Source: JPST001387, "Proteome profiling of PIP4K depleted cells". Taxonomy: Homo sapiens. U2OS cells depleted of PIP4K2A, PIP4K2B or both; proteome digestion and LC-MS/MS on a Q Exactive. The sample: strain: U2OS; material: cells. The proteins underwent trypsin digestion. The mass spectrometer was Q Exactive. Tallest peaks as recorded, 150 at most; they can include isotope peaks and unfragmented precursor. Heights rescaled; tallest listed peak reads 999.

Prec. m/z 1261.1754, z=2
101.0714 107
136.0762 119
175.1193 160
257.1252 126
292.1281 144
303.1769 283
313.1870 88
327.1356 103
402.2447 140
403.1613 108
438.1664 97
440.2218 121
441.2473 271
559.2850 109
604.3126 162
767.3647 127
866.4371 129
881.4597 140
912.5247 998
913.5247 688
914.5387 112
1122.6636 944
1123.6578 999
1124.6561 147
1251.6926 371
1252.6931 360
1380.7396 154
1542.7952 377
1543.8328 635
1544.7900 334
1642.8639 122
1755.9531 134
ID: LAQQYYLVYQEPIPTAQLVQR (confidence 98%)
Modifications: none
Elemental formula: C117H181N29O33
Theoretical neutral mass: 2520.3377 Da
Mass error: -0.6 ppm
Bond coverage: 10 of 20
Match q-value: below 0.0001
Source protein: Proteasome subunit alpha type-2 (PSMA2, P25787)
Residues: 93-113
Neutral mass: 2520.336 Da
Order not shown by the fragments: L1-Q3, L7-Q10, P12-I13, P14-L18
Fragment assignments: y10 13C at 1123.6578; y8 at 912.5247; y10 at 1122.6636; y8 13C at 913.5247; y11 at 1251.6926; y11 13C at 1252.6931; y2 at 303.1769; b4 at 441.2473; b5 at 604.3126; y1 at 175.1193; y10 13C2 at 1124.6561; int. QY at 292.1281; y3 at 402.2447; b6 at 767.3647; int. QQ at 257.1252; imm. Y at 136.0762; imm. Q at 101.0714; int. YY at 327.1356; b3 at 313.1870